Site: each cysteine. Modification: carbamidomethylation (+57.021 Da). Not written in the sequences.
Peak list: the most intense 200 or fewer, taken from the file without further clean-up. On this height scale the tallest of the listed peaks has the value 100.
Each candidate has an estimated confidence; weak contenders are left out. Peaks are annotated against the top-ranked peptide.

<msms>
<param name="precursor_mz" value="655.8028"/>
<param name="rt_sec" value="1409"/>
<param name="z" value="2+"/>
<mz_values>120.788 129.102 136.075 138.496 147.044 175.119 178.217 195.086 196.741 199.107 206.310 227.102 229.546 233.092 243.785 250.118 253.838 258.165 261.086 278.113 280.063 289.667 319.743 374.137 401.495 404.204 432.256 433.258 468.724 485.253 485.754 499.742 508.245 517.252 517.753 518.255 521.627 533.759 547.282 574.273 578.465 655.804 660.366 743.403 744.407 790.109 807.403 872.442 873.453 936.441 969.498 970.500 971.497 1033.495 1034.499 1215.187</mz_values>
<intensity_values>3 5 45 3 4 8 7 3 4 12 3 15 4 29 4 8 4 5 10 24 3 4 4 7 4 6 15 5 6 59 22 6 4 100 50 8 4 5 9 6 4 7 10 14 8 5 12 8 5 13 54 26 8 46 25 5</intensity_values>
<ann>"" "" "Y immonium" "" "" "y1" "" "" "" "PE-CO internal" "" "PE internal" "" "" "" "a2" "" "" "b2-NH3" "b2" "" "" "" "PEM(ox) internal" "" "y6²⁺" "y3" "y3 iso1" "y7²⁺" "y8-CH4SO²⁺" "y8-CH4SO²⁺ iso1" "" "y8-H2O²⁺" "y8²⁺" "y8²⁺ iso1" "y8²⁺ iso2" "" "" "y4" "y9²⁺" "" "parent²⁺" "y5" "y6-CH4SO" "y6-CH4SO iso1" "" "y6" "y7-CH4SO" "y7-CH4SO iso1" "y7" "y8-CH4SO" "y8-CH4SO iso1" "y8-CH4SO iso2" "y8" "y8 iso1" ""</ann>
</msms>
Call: YNPEM(ox)LDKER 99%
PTMs: oxidation on M5
Error: -4.7 ppm
Intensity explained: 84%
Bond coverage: 8 of 9
Organism: Flavobacterium johnsoniae
Residues the ladder does not order: K8-E9

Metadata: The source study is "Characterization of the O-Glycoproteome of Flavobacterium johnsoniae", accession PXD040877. Origin (species): Flavobacterium johnsoniae UW101. Conditions of this sample: strain: UW101; extract: SDS-PAGE gel bands, trypsin digest. Proteolytic enzyme: trypsin. Measurements were performed with Orbitrap Fusion Lumos as the instrument.